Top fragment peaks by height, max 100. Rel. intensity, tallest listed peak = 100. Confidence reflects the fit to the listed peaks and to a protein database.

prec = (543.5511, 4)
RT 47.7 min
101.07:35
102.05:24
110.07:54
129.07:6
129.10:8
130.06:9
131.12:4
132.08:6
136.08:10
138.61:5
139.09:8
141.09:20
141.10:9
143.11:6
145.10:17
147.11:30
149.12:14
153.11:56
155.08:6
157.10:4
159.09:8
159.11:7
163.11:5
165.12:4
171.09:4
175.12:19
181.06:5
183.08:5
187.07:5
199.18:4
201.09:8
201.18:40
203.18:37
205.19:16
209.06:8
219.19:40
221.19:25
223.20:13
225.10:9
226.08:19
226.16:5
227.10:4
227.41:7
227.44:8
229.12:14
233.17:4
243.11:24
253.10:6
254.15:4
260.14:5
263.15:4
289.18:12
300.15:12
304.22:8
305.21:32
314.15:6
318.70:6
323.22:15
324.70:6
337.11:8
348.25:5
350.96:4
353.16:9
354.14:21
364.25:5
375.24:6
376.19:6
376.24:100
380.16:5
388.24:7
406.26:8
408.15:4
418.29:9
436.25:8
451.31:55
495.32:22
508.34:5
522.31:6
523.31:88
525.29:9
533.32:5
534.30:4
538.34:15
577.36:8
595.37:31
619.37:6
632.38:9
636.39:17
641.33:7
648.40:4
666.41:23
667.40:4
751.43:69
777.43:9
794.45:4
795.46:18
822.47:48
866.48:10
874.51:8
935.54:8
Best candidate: [iTRAQ8plex]-AFLDALQNQAEAGSK[iTRAQ8plex], probability 99%
Monoisotopic mass: 2170.1844 Da
Cleavages seen: 12 of 14
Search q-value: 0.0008
Protein's organism: Capra hircus
Neutral mass: 2170.175 Da
Order not fixed by the main ion series: Q7-Q9
Annotated peaks:
101.07 → Imm-Q
102.05 → Imm-E
226.16 → y1²⁺
289.18 → y3-H2O²⁺
300.15 → int LDA
305.21 → cleaved tag
314.15 → int NQA
324.70 → y4-H2O²⁺
348.25 → a1
376.24 → b1
451.31 → y1
495.32 → a2
523.31 → b2
538.34 → y2
577.36 → y3-H2O
595.37 → y3
636.39 → b3
648.40 → y4-H2O
666.41 → y4
751.43 → b4
777.43 → y5-H2O
795.46 → y5
822.47 → b5
866.48 → y6
935.54 → b6

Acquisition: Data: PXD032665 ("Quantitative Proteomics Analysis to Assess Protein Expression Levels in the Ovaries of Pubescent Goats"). The sample is from Capra hircus. The sample: strain: Anhui white goat; material: ovary; itraq mix: prepubertal and pubertal ovaries. Protein cleavage by trypsin. The mass spectrometer was Q Exactive HF.